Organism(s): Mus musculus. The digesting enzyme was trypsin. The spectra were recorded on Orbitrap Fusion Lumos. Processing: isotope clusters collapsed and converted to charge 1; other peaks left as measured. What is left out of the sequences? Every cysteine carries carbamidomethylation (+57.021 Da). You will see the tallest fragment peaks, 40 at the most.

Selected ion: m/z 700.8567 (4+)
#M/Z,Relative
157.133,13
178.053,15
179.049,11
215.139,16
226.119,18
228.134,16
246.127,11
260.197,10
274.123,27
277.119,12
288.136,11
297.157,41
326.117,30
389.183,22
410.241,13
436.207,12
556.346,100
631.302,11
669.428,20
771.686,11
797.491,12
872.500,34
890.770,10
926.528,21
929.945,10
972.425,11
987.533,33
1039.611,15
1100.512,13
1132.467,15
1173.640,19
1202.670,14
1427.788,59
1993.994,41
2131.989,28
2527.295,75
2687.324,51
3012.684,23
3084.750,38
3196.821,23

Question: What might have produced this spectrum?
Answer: LCYNSNHENLKPQYLEQLPAQLK - firm, 99%

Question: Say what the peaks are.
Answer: 260.197 is y2; 556.346 is y5; 669.428 is y6; 797.491 is y7; 926.528 is y8; 1039.611 is y9; 1202.670 is y10; 1427.788 is y12; 2527.295 is y21; 2687.324 is y22; 274.123 is b2; 2131.989 is b17; 246.127 is a2; 226.119 is internal-PQ; 228.134 is internal-NL; 297.157 is internal-PAQ; 389.183 is internal-PQY; 410.241 is internal-QLPA

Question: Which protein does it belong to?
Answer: Glutathione S-transferase Mu 5 (Gstm5, P48774), residues 117 to 139.

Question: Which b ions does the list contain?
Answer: b2 and b17.

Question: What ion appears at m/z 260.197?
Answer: The annotation at m/z 260.197 is y2, which stands for the last 2 residues (LK), charge 1+.

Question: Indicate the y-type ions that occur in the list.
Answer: y2, y5, y6, y7, y8, y9, y10, y12, y21 and y22.